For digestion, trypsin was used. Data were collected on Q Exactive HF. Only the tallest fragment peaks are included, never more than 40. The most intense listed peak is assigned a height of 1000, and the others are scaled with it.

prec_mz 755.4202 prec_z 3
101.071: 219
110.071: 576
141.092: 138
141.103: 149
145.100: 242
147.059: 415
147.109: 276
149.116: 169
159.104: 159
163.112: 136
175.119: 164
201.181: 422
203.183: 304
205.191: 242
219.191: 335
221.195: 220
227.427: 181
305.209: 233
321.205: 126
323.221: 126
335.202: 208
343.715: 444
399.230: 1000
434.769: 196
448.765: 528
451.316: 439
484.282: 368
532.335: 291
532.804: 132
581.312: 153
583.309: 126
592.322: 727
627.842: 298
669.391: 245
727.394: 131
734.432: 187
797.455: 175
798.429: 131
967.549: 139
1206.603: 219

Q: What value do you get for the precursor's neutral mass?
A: It is 2263.239 Da, since (m/z − 1.00728) × 3 gives that value.

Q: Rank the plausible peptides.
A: [+304.2054]-GLGHQVATDALVAM[+15.9949]EK[+304.2054], probability 0.99

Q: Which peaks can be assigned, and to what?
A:
- 399.230: b5++
- 592.322: b9++
- 110.071: immonium H
- 448.765: b6++
- 451.316: y1
- 484.282: b7++
- 627.842: b10++
- 532.335: b3
- 669.391: b4
- 305.209: intact tag
- 101.071: immonium Q
- 335.202: b4++
- 734.432: y4-CH4SO
- 797.455: b5
- 967.549: b7
- 532.804: y7-NH3++
- 798.429: y4
- 727.394: y3
- 583.309: b9-H2O++

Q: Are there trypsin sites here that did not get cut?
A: It has none.